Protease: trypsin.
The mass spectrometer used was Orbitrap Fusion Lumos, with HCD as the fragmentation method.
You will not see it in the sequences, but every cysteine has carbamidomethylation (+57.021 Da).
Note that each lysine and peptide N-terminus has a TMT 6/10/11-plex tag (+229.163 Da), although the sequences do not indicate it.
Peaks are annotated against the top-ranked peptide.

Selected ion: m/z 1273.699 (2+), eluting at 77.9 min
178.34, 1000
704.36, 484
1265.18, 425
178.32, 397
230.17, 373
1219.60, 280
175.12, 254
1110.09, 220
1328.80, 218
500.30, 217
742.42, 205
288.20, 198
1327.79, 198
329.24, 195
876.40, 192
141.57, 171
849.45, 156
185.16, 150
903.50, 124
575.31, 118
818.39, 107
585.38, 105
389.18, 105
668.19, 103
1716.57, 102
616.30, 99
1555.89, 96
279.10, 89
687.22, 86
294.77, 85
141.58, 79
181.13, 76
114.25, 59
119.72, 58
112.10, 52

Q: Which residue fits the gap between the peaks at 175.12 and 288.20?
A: Observed 113.08, residue mass 113.08, matched to leucine or isoleucine (L/I).

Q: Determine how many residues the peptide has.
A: Length: 19 residues.

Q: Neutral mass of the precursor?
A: 2545.383 Da, found by subtracting 1.00728 from the m/z and multiplying the difference by 2.

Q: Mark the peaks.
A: y1+ at 175.12 | y2+ at 288.20 | y5+ at 575.31 | y6+ at 704.36 | y8+ at 876.40 | y11+ at 1219.60 | b1+ at 329.24 | b3+ at 500.30 | b5+ at 742.42 | b8+ at 1327.79 | parent-NH3++ at 1265.18 | whole tag at 230.17 | b8+ M+1 at 1328.80

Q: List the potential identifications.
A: VGNIEIKDLMVGDEASELR
Probability: 99%

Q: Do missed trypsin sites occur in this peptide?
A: 1, on the C-terminal side of K7.

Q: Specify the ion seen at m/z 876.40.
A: m/z 876.40 corresponds to y8+, i.e. the last 8 residues (GDEASELR), charge 1+.

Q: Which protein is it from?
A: Actin-related protein 2 (ACTR2, P61160), residues 47 to 65.

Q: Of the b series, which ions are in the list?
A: b1, b3, b5 and b8.